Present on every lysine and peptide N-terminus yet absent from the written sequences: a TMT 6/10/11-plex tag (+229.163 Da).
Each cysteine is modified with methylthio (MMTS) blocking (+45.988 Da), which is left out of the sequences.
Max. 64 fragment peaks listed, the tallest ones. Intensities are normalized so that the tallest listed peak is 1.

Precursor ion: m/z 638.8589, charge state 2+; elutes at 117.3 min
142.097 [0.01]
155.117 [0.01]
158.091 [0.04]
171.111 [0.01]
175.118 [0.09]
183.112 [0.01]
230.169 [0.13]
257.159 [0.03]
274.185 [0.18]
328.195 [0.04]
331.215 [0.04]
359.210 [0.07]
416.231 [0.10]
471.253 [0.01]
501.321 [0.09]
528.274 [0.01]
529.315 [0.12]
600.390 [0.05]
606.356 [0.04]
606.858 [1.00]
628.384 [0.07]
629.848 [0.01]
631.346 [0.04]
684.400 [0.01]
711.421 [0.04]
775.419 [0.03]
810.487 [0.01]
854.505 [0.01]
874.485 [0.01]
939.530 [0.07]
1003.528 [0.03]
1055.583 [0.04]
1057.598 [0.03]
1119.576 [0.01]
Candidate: EGLVM[Oxidation]VEVR
Conf.: 99%
Elemental formula: C52[13C]4H98N13[15N]O17S | Monoisotopic mass: 1275.7060 Da | Mass error: -2.1 ppm | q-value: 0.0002
Fragment annotation: y1-NH3 158.091; y1 175.118; whole tag 230.169; y2-NH3 257.159; y2 274.185; a1 331.215; b1 359.210; b2 416.231; a3 501.321; b3 529.315; a4 600.390; precursor-CH4SO^2+ 606.858; b4 628.384; precursor-H2O^2+ 629.848; y6-CH4SO 684.400; b5-CH4SO 711.421; b5 775.419; b6-CH4SO 810.487; y8-CH4SO 854.505; b6 874.485; b7-CH4SO 939.530; b7 1003.528

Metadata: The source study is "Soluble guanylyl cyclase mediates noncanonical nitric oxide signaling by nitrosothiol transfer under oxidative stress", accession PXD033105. Organisms in this study: Mus musculus and Rattus norvegicus. Enzyme used for proteolysis: trypsin. The mass spectrometer used for acquisition was Q Exactive HF.